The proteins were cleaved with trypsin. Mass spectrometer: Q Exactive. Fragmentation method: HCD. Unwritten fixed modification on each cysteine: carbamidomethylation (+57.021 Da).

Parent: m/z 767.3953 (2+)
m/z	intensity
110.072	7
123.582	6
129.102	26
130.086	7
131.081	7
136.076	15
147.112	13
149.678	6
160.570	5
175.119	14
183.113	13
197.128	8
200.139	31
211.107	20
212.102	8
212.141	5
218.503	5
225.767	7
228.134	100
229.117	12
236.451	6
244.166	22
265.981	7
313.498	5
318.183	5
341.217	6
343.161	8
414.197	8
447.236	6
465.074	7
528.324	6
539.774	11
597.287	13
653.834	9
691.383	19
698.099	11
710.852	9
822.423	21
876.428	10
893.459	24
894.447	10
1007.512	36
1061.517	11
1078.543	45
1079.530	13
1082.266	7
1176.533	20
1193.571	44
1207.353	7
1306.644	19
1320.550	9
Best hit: INIDANAMYRQPK
Confidence: firm
Calculated monoisotopic mass: 1532.7769 Da; Share of listed intensity explained: 77%; Cleavages seen: 11 of 12; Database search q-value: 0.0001; Neutral mass: 1532.776 Da; Order taken from the database: R10-Q11
Assigned peaks:
110.072	7	none
123.582	6	none
129.102	26	y1-H2O
130.086	7	y1-NH3
131.081	7	none
136.076	15	imm Y
147.112	13	y1
149.678	6	none
160.570	5	none
175.119	14	none
183.113	13	none
197.128	8	none
200.139	31	a2
211.107	20	b2-NH3
212.102	8	none
212.141	5	none
218.503	5	none
225.767	7	none
228.134	100	b2
229.117	12	internal-ID
236.451	6	none
244.166	22	y2
265.981	7	none
313.498	5	none
318.183	5	none
341.217	6	b3
343.161	8	internal-NID
414.197	8	internal-NIDA
447.236	6	y7++
465.074	7	none
528.324	6	y4
539.774	11	y9++
597.287	13	y10++
653.834	9	y11++
691.383	19	y5
698.099	11	none
710.852	9	y12++
822.423	21	y6
876.428	10	y7-NH3
893.459	24	y7
894.447	10	none
1007.512	36	y8
1061.517	11	y9-NH3
1078.543	45	y9
1079.530	13	none
1082.266	7	none
1176.533	20	y10-NH3
1193.571	44	y10
1207.353	7	none
1306.644	19	y11
1320.550	9	none